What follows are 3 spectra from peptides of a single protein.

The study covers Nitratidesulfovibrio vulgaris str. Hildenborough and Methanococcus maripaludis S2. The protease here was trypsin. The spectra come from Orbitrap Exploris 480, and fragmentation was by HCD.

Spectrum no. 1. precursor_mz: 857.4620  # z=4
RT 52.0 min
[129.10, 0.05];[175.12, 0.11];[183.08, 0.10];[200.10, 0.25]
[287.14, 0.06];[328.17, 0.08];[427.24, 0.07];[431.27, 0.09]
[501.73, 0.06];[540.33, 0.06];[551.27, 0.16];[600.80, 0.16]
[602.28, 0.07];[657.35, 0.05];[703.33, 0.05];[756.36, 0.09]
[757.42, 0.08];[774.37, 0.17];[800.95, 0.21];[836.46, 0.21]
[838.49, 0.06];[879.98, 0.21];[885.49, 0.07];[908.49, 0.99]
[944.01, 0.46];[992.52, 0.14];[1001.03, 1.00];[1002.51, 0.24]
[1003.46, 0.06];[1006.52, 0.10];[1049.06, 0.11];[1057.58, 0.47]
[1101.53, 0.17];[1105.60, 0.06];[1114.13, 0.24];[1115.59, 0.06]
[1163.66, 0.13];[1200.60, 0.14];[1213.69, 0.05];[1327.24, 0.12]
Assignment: AQSTDVTAPMVVLINAGSASASEIVAGALRDQKR
How sure: 0.99
Other contenders: -
Matched peaks:
mz,ion
1001.03,y20++
908.49,y18++
1057.58,y21++
944.01,y19++
200.10,b2
1114.13,y22++
800.95,y15++
836.46,y16++
879.98,y17++
1101.53,b11
774.37,b8
992.52,y20-NH3++
1200.60,b12
1163.66,y23++
1327.24,y26++
1049.06,y21-NH3++
175.12,y1
183.08,b2-NH3
756.36,b8-H2O
431.27,y3
328.17,int. PMV
602.28,b6
427.24,int. PMVV
1105.60,y22-NH3++
540.33,int. PMVVL
287.14,b3
703.33,b7

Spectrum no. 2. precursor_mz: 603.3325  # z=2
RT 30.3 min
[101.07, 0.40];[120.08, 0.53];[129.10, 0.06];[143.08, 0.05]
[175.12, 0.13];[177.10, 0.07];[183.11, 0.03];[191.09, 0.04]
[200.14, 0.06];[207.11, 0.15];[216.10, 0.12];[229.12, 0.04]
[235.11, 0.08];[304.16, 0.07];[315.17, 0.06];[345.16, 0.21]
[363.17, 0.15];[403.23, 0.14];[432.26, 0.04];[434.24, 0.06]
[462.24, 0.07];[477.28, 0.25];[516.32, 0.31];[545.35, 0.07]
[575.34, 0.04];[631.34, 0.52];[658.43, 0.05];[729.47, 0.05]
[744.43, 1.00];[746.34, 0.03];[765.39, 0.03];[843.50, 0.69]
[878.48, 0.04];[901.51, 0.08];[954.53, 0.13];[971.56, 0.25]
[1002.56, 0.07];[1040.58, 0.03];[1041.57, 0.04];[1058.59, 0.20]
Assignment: FSQVLDIVER
How sure: 0.99
Other contenders: -
Matched peaks:
mz,ion
744.43,y6
843.50,y7
120.08,imm. F
631.34,y5
101.07,imm. Q
516.32,y4
971.56,y8
477.28,y8-H2O++
345.16,b3-H2O
1058.59,y9
207.11,a2
363.17,b3
403.23,y3
175.12,y1
954.53,y8-NH3
216.10,int. SQ
235.11,b2
462.24,b4
304.16,y2
315.17,int. SQV
434.24,a4
229.12,int. LD
1041.57,y9-NH3
1040.58,y9-H2O

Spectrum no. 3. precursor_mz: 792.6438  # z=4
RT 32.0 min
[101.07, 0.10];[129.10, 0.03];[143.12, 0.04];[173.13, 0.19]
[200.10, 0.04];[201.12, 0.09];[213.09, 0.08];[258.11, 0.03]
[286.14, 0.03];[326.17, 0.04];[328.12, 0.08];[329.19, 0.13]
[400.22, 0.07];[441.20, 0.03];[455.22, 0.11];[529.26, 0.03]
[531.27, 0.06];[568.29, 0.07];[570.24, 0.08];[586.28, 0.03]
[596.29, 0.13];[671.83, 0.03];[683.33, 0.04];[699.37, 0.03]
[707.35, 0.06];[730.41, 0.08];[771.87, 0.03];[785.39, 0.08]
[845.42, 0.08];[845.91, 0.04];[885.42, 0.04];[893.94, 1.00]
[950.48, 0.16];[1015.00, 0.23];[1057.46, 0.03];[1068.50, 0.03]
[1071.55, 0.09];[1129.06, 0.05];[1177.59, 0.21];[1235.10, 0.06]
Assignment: SIQAEGIDPDIEIPFEAPREDDAKPMQR
How sure: 0.99
Other contenders: -
Matched peaks:
mz,ion
893.94,y15++
1015.00,y17++
1177.59,y20++
173.13,a2
950.48,y16++
596.29,y15+++
329.19,b3
455.22,int. PDIE
101.07,imm. Q
1071.55,y18++
201.12,b2
213.09,int. DP
785.39,y20+++
328.12,int. DPD
730.41,y6
845.42,y14++
400.22,b4
531.27,y4
707.35,y12++
1235.10,y21++
1129.06,y19++
200.10,int. QA
885.42,y15-NH3++
326.17,int. IDP
529.26,b5
771.87,y13++
258.11,int. AEG
441.20,int. IDPD
699.37,b7
586.28,b6
286.14,int. GID
671.83,y11++

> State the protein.
Carboxyl-terminal protease (DVU_2336, Q729L4, Nitratidesulfovibrio vulgaris).

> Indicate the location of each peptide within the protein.
FSQVLDIVER (38-47), AQSTDVTAPMVVLINAGSASASEIVAGALRDQKR (271-304), SIQAEGIDPDIEIPFEAPREDDAKPMQR (344-371).

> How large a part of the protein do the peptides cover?
That is 72 of 428 residues, so 17%.